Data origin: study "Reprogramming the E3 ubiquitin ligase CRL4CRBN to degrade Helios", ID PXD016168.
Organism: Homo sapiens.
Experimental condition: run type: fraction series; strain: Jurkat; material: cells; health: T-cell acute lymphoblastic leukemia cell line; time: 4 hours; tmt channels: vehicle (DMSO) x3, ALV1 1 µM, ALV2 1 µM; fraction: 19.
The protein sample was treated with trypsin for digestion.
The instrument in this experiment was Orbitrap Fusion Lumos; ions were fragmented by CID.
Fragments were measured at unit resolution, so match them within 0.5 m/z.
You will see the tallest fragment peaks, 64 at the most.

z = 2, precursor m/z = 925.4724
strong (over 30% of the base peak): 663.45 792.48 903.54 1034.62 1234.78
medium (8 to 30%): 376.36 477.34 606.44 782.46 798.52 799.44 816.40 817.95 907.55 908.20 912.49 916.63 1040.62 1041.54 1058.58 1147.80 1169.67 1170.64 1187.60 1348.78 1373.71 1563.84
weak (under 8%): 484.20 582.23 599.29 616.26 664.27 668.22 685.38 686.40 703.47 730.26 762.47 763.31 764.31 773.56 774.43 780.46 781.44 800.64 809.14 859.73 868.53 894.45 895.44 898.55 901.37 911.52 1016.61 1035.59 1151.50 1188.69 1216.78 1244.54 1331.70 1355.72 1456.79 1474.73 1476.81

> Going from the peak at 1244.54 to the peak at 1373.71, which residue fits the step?
The observed gap, 129.17, agrees with the residue mass of glutamate (E), 129.04.

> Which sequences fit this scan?
NTASQNSILEEGETK[+229.1629]
Confidence: secure, 99%
Close rivals: none close

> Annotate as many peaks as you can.
376.36 y1+, 477.34 y2+, 484.20 b5-H2O+, 599.29 b6-NH3+, 606.44 y3+, 616.26 b6+, 663.45 y4+, 664.27 y4+ iso1, 685.38 b7-H2O+, 686.40 b7-NH3+, 703.47 b7+, 782.46 y12++, 792.48 y5+, 798.52 b8-H2O+, 799.44 b8-NH3+, 816.40 b8+, 817.95 y13++, 868.53 y14++, 903.54 y6-H2O+, 911.52 b9-H2O+, 912.49 b9-NH3+, 916.63 p-H2O++, 1016.61 y7-H2O+, 1034.62 y7+, 1035.59 y7+ iso1, 1040.62 b10-H2O+, 1041.54 b10-NH3+, 1058.58 b10+, 1147.80 y8+, 1169.67 b11-H2O+, 1170.64 b11-NH3+, 1187.60 b11+, 1188.69 b11+ iso1, 1234.78 y9+, 1244.54 b12+, 1331.70 y10-NH3+, 1348.78 y10+, 1355.72 b13-H2O+, 1373.71 b13+, 1456.79 b14-H2O+, 1474.73 b14+, 1476.81 y11+, 1563.84 y12+

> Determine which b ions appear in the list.
b6, b7, b8, b10, b11, b12, b13 and b14.